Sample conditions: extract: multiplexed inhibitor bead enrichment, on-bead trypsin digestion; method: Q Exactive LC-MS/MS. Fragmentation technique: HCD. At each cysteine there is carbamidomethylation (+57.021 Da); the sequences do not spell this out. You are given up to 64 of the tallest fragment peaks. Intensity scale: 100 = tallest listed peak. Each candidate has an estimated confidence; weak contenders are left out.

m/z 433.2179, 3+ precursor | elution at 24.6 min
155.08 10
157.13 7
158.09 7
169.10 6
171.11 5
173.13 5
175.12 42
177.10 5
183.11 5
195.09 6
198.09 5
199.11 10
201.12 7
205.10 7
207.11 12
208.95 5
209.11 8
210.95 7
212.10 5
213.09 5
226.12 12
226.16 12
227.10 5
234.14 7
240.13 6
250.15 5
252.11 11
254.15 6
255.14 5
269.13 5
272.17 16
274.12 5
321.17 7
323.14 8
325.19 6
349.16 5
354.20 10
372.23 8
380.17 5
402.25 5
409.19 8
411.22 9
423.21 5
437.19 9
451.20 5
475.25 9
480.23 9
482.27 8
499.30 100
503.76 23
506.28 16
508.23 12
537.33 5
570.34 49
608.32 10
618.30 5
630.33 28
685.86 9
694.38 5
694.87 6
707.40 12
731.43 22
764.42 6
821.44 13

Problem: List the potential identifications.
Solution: GSFGGAGGHAPGVAR, probability 0.99

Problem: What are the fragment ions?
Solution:
* 175.12 = y1
* 402.25 = y4
* 499.30 = y5
* 250.15 = y5++
* 570.34 = y6
* 707.40 = y7
* 354.20 = y7++
* 764.42 = y8
* 821.44 = y9
* 411.22 = y9++
* 475.25 = y11++
* 503.76 = y12++
* 158.09 = y1-NH3
* 482.27 = y5-NH3
* 274.12 = b3-H2O
* 155.08 = internal-PG
* 169.10 = internal-AP
* 171.11 = internal-VA
* 177.10 = internal-FG-CO
* 205.10 = internal-FG
* 226.12 = internal-APG
* 252.11 = internal-GGH
* 254.15 = internal-PGV
* 323.14 = internal-AGGH
* 325.19 = internal-APGV

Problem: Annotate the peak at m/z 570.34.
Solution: The ion observed at m/z 570.34 is y6. It represents the last 6 residues (APGVAR), charge 1+.

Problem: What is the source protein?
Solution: Heterogeneous nuclear ribonucleoprotein M (HNRNPM, P52272), residues 636 to 650.

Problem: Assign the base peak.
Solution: m/z 499.30 is assigned as y5, that is, the last 5 residues (PGVAR), charge 1+.